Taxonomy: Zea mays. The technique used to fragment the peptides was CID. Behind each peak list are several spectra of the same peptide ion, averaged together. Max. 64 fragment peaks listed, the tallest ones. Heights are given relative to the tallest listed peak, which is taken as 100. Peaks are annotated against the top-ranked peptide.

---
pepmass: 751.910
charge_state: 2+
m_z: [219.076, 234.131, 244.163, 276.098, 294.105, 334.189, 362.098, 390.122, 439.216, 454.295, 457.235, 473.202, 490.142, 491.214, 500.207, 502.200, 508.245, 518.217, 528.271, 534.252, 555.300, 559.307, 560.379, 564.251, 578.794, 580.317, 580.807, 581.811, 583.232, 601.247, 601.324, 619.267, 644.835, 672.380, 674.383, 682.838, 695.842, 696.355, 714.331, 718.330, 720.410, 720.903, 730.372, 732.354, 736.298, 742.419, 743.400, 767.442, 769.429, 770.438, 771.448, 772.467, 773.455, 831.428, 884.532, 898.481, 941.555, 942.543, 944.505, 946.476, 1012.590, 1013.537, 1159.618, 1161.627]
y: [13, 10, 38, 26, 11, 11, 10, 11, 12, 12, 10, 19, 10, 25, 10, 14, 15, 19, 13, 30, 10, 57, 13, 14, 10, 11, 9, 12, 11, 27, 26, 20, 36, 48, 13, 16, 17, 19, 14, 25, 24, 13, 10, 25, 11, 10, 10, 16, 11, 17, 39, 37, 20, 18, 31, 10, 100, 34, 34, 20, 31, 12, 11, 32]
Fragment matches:
244.163,y2
559.307,y5
672.380,y6
771.448,y7
884.532,y8
941.555,y9
1012.590,y10
1159.618,y11
580.317,y11(2+)
644.835,y12(2+)
491.214,b4
619.267,b6
732.354,b7
831.428,b8
944.505,b9
473.202,b4-18
601.247,b6-18
714.331,b7-18
1013.537,b10-18
743.400,precursor-17(2+)
219.076,M(+15.99)A internal
276.098,M(+15.99)AG internal
942.543,y9 M+1
Rank 1: ITEM(+15.99)AGIVLSLDPK, probability 99%
Modifications: oxidation on M4
Molecular formula: C66H115N15O22S
Monoisotopic mass: 1501.8062 Da
Bonds covered: 9 of 13